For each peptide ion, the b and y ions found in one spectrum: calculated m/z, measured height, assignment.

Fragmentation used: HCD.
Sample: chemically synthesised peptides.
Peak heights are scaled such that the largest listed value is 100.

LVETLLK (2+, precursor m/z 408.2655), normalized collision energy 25
147.113 | 18 (y1)
213.160 | 26 (b2)
260.197 | 7 (y2)
373.281 | 4 (y3)
474.329 | 7 (y4)
603.371 | 100 (y5)
702.440 | 33 (y6)

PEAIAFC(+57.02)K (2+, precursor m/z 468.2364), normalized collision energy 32
147.113 | 44 (y1)
227.103 | 97 (b2)
298.140 | 74 (b3)
307.143 | 90 (y2)
411.224 | 9 (b4)
454.212 | 50 (y3)
482.261 | 16 (b5)
525.249 | 68 (y4)
629.329 | 7 (b6)
638.333 | 34 (y5)
709.370 | 100 (y6)
838.413 | 78 (y7)

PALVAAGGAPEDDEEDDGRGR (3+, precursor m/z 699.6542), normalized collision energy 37
169.097 | 100 (b2)
175.119 | 14 (y1)
223.135 | 5 (y4++)
232.140 | 7 (y2)
280.649 | 6 (y5++)
282.181 | 53 (b3)
381.250 | 5 (b4)
445.263 | 23 (y4)
452.287 | 3 (b5)
467.205 | 16 (y8++)
524.718 | 20 (y9++)
560.290 | 13 (y5)
582.232 | 5 (y10++)
695.279 | 23 (y12++)
730.798 | 3 (y13++)
759.309 | 7 (y14++)
787.819 | 13 (y15++)
823.338 | 11 (y16++)
858.856 | 23 (y17++)
908.391 | 10 (y18++)
933.402 | 4 (y8)
933.411 | 4 (b19++)
964.933 | 3 (y19++)

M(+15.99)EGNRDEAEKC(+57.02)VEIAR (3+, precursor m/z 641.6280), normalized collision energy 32
175.119 | 13 (y1)
246.156 | 6 (y2)
277.085 | 4 (b2)
359.240 | 15 (y3)
374.195 | 8 (y6++)
424.664 | 7 (b7++)
438.242 | 18 (y7++)
460.182 | 7 (b8++)
488.283 | 39 (y4)
502.763 | 3 (y8++)
524.704 | 3 (b9++)
538.282 | 11 (y9++)
587.351 | 45 (y5)
588.751 | 3 (b10++)
602.803 | 14 (y10++)
668.766 | 12 (b11++)
718.301 | 4 (b12++)
719.278 | 9 (b6)
747.382 | 100 (y6)
782.822 | 3 (b13++)
795.389 | 3 (y13++)
823.899 | 24 (y14++)
848.320 | 11 (b7)
875.477 | 15 (y7)
888.421 | 8 (y15++)
919.357 | 11 (b8)
1004.519 | 6 (y8)
1048.400 | 32 (b9)
1176.495 | 6 (b10)

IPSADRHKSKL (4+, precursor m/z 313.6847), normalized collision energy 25
132.102 | 4 (y1)
260.197 | 5 (y2)
347.229 | 5 (y3)
347.865 | 7 (y9+++)
374.212 | 9 (b10+++)
380.216 | 100 (y10+++)
384.746 | 8 (y6++)
442.259 | 2 (y7++)
475.324 | 3 (y4)
477.778 | 17 (y8++)
521.294 | 93 (y9++)
612.383 | 2 (y5)